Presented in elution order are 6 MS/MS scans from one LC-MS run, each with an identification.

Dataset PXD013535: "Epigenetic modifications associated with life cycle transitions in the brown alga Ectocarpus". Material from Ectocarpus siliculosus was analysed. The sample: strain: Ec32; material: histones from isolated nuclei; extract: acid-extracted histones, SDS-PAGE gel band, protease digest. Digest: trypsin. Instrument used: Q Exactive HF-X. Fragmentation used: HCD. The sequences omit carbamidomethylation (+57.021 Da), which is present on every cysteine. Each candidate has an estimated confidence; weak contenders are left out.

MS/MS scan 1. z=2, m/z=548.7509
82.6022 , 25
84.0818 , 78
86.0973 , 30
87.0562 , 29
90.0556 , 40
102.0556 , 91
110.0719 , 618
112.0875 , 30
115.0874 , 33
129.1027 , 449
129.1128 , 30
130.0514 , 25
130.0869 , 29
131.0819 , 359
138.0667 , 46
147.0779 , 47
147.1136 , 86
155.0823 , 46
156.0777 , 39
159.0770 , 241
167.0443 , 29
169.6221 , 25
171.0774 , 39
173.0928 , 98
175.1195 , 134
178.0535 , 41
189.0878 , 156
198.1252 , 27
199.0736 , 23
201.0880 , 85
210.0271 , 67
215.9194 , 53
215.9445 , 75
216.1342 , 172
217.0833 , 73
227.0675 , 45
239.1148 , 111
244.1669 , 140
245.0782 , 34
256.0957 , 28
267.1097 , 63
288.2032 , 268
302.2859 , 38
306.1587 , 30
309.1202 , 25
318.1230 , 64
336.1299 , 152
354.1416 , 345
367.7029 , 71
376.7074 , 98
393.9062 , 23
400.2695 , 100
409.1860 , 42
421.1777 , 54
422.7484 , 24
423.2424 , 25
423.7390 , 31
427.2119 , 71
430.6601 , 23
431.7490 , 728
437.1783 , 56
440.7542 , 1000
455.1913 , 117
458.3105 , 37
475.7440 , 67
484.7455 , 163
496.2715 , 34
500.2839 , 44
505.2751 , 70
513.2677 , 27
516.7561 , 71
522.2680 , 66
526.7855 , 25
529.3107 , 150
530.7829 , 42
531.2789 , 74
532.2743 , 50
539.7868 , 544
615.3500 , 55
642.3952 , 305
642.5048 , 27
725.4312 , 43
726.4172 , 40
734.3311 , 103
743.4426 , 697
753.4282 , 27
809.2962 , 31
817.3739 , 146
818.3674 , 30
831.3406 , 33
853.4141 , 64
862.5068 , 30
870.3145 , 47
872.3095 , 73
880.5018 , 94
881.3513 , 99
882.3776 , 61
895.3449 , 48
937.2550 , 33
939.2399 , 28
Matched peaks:
y1 175.1195
y2 288.2032
y4 532.2743
y6 734.3311
b2 216.1342
b7 809.2962
y7-CH4SO 817.3739
b2-H2O 198.1252
Imm-K-NH3 84.0818
Imm-L/I 86.0973
Imm-E 102.0556
Imm-R-NH3 112.0875
Imm-R 129.1128
Putative peptide: SKM(ox)SDEDLR, 90%

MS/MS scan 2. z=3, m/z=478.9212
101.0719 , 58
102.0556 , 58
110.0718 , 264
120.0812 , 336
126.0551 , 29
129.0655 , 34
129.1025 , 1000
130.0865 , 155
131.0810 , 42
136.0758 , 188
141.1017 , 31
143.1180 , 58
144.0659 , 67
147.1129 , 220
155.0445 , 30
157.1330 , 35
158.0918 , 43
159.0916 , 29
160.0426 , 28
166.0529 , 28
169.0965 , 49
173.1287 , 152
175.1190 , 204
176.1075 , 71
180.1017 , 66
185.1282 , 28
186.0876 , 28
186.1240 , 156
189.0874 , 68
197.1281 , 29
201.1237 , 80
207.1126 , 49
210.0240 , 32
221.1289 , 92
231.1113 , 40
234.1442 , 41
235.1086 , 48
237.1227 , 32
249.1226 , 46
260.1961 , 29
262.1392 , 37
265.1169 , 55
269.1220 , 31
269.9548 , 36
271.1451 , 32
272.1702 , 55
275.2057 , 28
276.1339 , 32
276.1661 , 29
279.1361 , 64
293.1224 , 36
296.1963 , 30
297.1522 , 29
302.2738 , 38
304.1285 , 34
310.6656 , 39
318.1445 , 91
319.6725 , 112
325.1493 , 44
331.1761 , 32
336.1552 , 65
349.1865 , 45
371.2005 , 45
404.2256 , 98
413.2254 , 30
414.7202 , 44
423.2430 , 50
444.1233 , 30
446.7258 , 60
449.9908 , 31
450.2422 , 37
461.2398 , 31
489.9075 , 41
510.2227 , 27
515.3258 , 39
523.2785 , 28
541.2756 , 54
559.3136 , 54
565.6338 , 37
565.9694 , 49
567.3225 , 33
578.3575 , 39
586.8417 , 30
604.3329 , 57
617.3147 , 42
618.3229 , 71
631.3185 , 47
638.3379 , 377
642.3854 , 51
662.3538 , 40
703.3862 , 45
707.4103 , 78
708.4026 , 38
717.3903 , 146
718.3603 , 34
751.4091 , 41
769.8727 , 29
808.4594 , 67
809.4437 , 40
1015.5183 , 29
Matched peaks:
y1 175.1190
y4 404.2256
y5^2+ 271.1451
y6 638.3379
y6^2+ 319.6725
b2 186.1240
b3 349.1865
y1-NH3 158.0918
y5-H2O 523.2785
y5-H2O^2+ 262.1392
y6-H2O^2+ 310.6656
b2-NH3 169.0965
b3-H2O 331.1761
int. YAT-H2O 318.1445
int. YAT 336.1552
Imm-H 110.0718
Imm-Y 136.0758
Putative peptide: GKYATYLPHTAGR, 99%

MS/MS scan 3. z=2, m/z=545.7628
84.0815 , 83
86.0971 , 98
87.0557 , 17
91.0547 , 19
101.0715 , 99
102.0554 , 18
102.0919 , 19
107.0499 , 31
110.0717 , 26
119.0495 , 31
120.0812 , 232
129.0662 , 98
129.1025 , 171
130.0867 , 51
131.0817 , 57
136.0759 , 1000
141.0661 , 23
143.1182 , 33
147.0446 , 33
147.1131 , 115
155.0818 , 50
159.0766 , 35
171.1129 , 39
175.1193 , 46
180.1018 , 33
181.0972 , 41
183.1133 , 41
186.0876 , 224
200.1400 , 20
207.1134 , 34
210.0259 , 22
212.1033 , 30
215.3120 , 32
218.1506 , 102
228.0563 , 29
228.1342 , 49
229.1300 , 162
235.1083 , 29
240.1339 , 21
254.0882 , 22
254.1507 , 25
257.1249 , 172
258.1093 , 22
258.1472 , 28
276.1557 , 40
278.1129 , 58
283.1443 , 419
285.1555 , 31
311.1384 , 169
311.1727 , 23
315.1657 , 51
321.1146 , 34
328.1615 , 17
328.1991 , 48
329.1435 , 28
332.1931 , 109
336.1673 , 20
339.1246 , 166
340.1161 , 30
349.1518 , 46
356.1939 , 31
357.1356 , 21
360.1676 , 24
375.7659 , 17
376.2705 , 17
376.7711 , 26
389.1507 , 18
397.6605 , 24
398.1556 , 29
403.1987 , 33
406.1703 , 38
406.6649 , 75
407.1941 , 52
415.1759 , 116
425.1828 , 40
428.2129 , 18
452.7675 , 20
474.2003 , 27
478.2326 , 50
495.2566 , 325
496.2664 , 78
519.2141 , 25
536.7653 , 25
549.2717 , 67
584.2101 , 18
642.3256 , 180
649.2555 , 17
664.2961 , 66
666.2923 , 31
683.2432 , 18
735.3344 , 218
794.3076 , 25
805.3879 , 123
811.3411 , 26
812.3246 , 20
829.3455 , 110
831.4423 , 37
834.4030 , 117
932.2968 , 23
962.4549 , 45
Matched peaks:
y1 147.1131
y2 276.1557
y3 407.1941
y4 478.2326
y5 549.2717
y6 664.2961
y7 735.3344
y8 834.4030
y10 962.4549
b2 129.0662
b3 186.0876
b4 257.1249
b5 356.1939
y1-H2O 129.1025
y1-NH3 130.0867
y2-H2O 258.1472
a2 101.0715
a4 229.1300
a5 328.1991
parent-H2O^2+ 536.7653
int. GAV 228.1342
int. ADA 258.1093
int. ADAA 329.1435
int. DAAM 389.1507
Imm-K-NH3 84.0815
Imm-E 102.0554
Putative peptide: GAGAVADAAMEK, 99%

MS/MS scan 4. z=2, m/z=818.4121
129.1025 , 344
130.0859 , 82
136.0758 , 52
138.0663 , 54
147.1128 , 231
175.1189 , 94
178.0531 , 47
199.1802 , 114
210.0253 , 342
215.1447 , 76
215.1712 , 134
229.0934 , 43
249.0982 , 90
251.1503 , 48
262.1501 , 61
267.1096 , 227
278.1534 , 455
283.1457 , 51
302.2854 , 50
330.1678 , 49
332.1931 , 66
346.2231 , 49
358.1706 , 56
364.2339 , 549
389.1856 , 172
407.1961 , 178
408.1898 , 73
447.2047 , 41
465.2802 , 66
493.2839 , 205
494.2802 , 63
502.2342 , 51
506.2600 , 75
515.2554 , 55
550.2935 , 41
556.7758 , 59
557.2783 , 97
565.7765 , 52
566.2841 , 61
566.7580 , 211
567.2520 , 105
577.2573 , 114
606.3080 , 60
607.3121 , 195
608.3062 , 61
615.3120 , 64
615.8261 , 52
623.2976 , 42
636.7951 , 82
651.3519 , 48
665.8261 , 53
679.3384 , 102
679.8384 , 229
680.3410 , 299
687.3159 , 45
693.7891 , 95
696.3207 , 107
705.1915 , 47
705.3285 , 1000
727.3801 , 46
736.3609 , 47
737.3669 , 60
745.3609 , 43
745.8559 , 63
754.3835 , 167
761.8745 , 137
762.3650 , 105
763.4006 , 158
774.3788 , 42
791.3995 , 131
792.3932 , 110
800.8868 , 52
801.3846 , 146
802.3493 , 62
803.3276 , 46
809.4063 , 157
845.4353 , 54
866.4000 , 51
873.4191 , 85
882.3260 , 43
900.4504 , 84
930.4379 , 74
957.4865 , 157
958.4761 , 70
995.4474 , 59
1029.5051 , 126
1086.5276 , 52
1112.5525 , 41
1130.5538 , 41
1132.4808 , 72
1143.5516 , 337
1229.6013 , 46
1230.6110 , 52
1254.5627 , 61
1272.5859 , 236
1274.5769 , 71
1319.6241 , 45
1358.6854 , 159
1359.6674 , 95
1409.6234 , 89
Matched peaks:
y1 147.1128
y2 278.1534
y3 407.1961
y4 506.2600
y5 607.3121
y7 763.4006
y8 900.4504
y9 957.4865
y10 1086.5276
y11 1143.5516
y12 1272.5859
y12^2+ 636.7951
y13 1409.6234
y13^2+ 705.3285
y14^2+ 761.8745
b3 364.2339
b4 493.2839
b5 550.2935
b6 679.3384
b7 736.3609
b8 873.4191
b9 930.4379
b10 1029.5051
b10^2+ 515.2554
b11 1130.5538
b11^2+ 565.7765
b12^2+ 615.3120
b13 1358.6854
b13^2+ 679.8384
b14^2+ 745.3609
y1-H2O 129.1025
y1-NH3 130.0859
y3-H2O 389.1856
y12-H2O 1254.5627
y13-H2O^2+ 696.3207
b3-H2O 346.2231
b11-H2O 1112.5525
b11-H2O^2+ 556.7758
b12-H2O^2+ 606.3080
a2 199.1802
a4 465.2802
parent-H2O^2+ 809.4063
int. HE-H2O 249.0982
int. LH 251.1503
int. HE 267.1096
int. TVE 330.1678
b13^2+ M+1 680.3410
b14^2+ M+1 745.8559
Putative peptide: LLHEGEGHGVTVEMK, 99%

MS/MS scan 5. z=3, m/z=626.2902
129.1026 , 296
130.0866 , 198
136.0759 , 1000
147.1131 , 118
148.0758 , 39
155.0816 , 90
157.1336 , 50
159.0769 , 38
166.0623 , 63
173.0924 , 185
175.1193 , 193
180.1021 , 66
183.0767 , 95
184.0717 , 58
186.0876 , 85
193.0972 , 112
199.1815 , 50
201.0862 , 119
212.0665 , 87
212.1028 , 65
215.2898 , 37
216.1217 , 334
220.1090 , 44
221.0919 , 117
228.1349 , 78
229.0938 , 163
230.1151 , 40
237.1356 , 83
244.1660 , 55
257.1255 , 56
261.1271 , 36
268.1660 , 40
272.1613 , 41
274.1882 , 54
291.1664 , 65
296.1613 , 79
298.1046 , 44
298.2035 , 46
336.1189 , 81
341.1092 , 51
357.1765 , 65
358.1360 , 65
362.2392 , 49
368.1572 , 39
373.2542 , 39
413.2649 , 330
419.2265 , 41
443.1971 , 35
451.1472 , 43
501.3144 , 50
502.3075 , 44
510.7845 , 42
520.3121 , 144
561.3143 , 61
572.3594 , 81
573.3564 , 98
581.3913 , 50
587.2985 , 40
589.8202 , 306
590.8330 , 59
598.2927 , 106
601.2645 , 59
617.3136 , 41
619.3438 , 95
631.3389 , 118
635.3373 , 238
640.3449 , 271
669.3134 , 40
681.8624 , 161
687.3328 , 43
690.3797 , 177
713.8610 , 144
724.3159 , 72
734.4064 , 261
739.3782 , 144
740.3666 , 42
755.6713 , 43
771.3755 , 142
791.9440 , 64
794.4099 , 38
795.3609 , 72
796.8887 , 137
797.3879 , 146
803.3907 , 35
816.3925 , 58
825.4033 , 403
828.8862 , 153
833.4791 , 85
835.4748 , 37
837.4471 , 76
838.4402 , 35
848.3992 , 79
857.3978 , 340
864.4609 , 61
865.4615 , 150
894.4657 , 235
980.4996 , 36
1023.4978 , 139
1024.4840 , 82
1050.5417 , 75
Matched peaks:
y1 175.1193
y8^2+ 510.7845
y9^2+ 561.3143
y10^2+ 589.8202
y11^2+ 640.3449
y12^2+ 713.8610
y13^2+ 771.3755
y14^2+ 828.8862
y15^2+ 857.3978
b2 221.0919
b3 336.1189
b4 451.1472
y11-H2O^2+ 631.3389
y12-CH4SO^2+ 681.8624
y13-CH4SO^2+ 739.3782
y14-CH4SO^2+ 796.8887
y15-CH4SO^2+ 825.4033
y15-H2O^2+ 848.3992
a2 193.0972
Imm-Y 136.0759
y14-CH4SO^2+ M+1 797.3879
Putative peptide: YGDDM(ox)TGTTTTLCVR(me)R, 98%

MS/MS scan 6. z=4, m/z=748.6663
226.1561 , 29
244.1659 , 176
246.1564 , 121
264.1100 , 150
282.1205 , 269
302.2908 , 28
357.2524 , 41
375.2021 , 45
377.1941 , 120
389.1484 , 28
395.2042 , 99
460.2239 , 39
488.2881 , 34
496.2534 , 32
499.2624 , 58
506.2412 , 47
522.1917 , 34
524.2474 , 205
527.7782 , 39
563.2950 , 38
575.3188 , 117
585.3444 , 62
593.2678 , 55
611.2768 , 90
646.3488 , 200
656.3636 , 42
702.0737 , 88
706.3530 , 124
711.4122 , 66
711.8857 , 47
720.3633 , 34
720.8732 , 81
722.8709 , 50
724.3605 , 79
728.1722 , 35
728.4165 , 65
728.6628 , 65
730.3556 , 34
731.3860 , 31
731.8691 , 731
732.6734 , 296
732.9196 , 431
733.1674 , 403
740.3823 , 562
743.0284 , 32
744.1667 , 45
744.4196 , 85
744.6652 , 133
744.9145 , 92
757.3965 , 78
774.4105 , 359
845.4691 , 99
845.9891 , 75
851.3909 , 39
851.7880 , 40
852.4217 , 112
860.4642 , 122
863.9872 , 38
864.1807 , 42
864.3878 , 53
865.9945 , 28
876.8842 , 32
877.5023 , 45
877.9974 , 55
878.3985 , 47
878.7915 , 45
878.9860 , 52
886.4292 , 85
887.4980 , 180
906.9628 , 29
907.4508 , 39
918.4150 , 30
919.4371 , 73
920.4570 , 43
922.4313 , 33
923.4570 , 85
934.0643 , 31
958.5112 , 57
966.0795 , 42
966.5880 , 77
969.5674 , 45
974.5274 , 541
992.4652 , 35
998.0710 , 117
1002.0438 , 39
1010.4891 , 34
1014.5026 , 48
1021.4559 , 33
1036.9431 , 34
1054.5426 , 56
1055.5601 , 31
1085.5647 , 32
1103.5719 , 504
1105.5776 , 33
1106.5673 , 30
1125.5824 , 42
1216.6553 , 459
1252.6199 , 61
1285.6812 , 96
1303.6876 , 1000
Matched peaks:
y7 860.4642
y8^2+ 499.2624
y9 1054.5426
y9^2+ 527.7782
y10 1125.5824
y10^2+ 563.2950
y13^2+ 711.8857
y18^3+ 656.3636
b15^2+ 877.5023
b15^3+ 585.3444
b17^2+ 969.5674
b18^2+ 998.0710
b19^3+ 711.4122
y6-NH3 730.3556
y12-H2O^2+ 646.3488
parent-CH4SO^4+ 732.6734
parent-H2O^4+ 744.1667
parent-NH3^4+ 744.4196
parent-CH4SO^4+ M+1 732.9196
parent-CH4SO^4+ M+2 733.1674
parent-NH3^4+ M+1 744.6652
parent-NH3^4+ M+2 744.9145
b15^2+ M+1 877.9974
Putative peptide: LRYVEVKHGRIAM(ox)LAIAGHLTQQNTR, 90%
Probably co-isolated: GHSLESIQASIEAR, charge 2, m/z 749.39; its peaks: y2 246.1564, b3 282.1205, y3 375.2021, b4 395.2042, y4 488.2881, b5 524.2474, y5 575.3188, y7 774.4105, b8 852.4217, y8 887.4980, y9 974.5274, y10 1103.5719, y11 1216.6553, b12 1252.6199, y12 1303.6876